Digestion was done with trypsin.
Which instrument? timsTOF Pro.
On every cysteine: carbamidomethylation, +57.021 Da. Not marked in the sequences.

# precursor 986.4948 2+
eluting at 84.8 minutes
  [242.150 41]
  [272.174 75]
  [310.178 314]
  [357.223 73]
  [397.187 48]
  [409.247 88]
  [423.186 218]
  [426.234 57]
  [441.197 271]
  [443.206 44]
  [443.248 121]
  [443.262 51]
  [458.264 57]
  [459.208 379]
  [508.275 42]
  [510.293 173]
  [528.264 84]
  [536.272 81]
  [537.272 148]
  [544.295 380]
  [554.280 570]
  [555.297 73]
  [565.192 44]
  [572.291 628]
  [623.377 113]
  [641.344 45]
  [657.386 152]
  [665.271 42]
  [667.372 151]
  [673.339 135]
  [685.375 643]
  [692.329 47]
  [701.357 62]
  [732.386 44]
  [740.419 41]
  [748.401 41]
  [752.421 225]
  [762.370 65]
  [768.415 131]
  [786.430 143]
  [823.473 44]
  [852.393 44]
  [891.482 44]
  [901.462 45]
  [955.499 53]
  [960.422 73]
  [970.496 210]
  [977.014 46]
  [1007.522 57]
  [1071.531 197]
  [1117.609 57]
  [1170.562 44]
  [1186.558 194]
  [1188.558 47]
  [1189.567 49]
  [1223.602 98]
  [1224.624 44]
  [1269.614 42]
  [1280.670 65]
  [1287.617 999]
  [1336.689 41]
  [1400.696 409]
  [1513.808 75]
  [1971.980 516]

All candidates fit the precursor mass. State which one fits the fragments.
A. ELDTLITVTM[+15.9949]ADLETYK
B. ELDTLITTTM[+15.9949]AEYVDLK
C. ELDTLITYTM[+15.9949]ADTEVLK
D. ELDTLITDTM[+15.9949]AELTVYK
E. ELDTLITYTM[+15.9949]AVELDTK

Answer: D

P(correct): 99%
Peak labels: 310.18 y2, 409.25 y3, 441.20 b4-H2O, 443.25 internal-LDTL, 459.21 b4, 510.29 y4, 536.27 y9^2+, 544.30 a5, 554.28 b5-H2O, 572.29 b5, 623.38 y5, 657.39 a6, 667.37 b6-H2O, 685.38 b6, 692.33 y12-NH3^2+, 748.40 y13-H2O^2+, 752.42 y6, 768.42 b7-H2O, 786.43 b7, 901.46 b8, 970.50 y8, 1071.53 y9, 1186.56 y10, 1269.61 y11-H2O, 1287.62 y11, 1400.70 y12, 1513.81 y13, 1971.98 precursor